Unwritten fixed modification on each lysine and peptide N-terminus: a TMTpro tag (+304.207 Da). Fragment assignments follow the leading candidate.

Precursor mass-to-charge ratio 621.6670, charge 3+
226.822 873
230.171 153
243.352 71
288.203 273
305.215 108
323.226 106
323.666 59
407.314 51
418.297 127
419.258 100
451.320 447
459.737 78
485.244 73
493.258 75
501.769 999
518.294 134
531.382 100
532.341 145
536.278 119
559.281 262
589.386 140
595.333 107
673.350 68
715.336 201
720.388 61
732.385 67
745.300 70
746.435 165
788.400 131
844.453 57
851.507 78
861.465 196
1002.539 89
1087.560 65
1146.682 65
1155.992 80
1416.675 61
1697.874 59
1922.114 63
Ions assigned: 288.203: y2 | 518.294: y4 | 732.385: y6 | 1002.539: y8 | 501.769: y8²⁺ | 559.281: y9²⁺ | 419.258: b1 | 532.341: b2 | 746.435: b4 | 861.465: b5 | 673.350: b9²⁺ | 788.400: b11²⁺ | 493.258: y8-NH3²⁺ | 485.244: internal-N[+0.9840]NRV | 305.215: intact tag
Rank 1: NLVDN[+0.9840]NRVDTEIR, very strong
Share of listed intensity explained: 47%
Backbone bonds with an ion: 7 of 12
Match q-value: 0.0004
Taxon: Bdellovibrio bacteriovorus
Measured neutral mass: 1861.979 Da

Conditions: The enzyme used for digestion was trypsin. Tandem mass spectra were obtained on Orbitrap Fusion Lumos.